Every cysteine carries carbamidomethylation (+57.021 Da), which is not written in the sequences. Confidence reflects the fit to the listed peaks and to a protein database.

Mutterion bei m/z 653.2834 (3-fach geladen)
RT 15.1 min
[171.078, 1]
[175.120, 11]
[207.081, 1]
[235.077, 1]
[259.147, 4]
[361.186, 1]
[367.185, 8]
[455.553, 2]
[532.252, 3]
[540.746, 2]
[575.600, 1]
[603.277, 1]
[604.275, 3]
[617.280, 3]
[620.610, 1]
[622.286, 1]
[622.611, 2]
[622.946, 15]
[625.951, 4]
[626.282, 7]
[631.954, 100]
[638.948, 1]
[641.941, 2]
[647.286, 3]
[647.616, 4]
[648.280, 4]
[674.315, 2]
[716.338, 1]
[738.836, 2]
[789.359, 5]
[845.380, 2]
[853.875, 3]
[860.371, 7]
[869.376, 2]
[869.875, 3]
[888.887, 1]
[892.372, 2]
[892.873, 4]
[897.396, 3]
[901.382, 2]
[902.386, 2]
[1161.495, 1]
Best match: M[Oxidation]SETERQSMESERADR [probable, 90%]
PTMs: oxidation on M1
Calculated monoisotopic mass: 1956.8266 Da
Intensity explained: 76%
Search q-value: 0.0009
Measured neutral mass: 1956.828 Da
Peak annotations: y1 = 175.120, y3 = 361.186, y4^2 = 259.147, y6^2 = 367.185, y9^2 = 540.746, y13^3 = 532.252, y15^3 = 604.275, b2 = 235.077, b15^2 = 892.372, y6-NH3 = 716.338, y7-NH3 = 845.380, y11-NH3^2 = 674.315, y12-NH3^2 = 738.836, y13-NH3^2 = 789.359, y14-NH3^2 = 853.875, y15-NH3^2 = 897.396, b2-CH4SO = 171.078, b7-H2O = 860.371, b10-CH4SO = 1161.495, a2 = 207.081, prec-CH4SO^3 = 631.954, prec-H2O^3 = 647.286, prec-NH3^3 = 647.616, b15^2 isotope = 892.873

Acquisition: Digestion was done with trypsin. Mass spectrometer Orbitrap Exploris 480, fragmentation HCD.